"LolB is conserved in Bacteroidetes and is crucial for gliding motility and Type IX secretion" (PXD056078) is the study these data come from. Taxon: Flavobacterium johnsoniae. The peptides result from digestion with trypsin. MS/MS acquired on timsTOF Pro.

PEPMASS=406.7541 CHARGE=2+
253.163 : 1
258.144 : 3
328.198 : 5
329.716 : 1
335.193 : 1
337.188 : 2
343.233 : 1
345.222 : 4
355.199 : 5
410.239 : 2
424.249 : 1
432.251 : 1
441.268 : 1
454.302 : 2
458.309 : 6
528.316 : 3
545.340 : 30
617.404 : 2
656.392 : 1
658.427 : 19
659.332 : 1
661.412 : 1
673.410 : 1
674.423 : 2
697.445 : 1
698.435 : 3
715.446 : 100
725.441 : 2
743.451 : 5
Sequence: PGLSLGLR (confident)
Formula: C36H65N11O10; Calculated mass: 811.4916 Da; Error: +2.5 ppm; Intensity explained: 86%; Cleavages seen: 5 of 7; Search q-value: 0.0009; Observed mass: 811.494 Da; Order not shown by the fragments: G6-R8
Matched peaks: 258.144 is int(GLS) | 328.198 is y3-NH3 | 329.716 is y6^2 | 337.188 is b4-H2O | 345.222 is y3 | 355.199 is b4 | 458.309 is y4 | 528.316 is y5-NH3 | 545.340 is y5 | 658.427 is y6 | 715.446 is y7